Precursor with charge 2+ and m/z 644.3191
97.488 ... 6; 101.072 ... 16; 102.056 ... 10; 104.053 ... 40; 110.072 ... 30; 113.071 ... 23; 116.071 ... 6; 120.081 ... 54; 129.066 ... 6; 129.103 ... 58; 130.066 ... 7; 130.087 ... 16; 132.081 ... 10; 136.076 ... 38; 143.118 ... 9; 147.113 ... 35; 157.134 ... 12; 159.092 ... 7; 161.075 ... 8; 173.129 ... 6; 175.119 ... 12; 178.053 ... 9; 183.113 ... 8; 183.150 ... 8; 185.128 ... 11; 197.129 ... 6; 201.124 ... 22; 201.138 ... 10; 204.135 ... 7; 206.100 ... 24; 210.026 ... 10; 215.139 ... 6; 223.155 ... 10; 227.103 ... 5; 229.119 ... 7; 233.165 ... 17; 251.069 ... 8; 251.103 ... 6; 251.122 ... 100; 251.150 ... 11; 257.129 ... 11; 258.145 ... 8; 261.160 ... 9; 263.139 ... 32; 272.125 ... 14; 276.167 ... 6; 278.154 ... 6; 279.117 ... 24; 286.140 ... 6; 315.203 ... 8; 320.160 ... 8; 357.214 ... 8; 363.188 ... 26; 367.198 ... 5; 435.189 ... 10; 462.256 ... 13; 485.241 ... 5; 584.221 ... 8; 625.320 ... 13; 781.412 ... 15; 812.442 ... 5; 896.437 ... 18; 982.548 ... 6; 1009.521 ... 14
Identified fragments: 102.056: imm(E) | 104.053: imm(M) | 120.081: imm(F) | 129.103: y1-H2O | 130.087: y1-NH3 | 136.076: imm(Y) | 147.113: y1 | 201.124: int. LD-CO | 229.119: int. LD | 233.165: int. FL-CO | 251.122: a2 | 258.145: y2-H2O | 261.160: int. FL | 263.139: int. VY | 272.125: int. DGV | 279.117: b2 | 286.140: int. LDG | 320.160: int. GVY | 363.188: y3 | 435.189: int. DGVY | 462.256: y4 | 625.320: y5 | 781.412: y7 | 896.437: y8 | 1009.521: y9
Proposed peptide: MFLDGVYVSEK
Match probability: 99%
Formula: C59H90N12O18S
Theoretical neutral mass: 1286.6217 Da
Matched intensity: 63%
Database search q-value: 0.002
Measured neutral mass: 1286.624 Da
Order taken from the database: M1-F2, G5-V6, S9-E10

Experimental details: Cleaved with trypsin. Instrument: Q Exactive (fragmentation by HCD).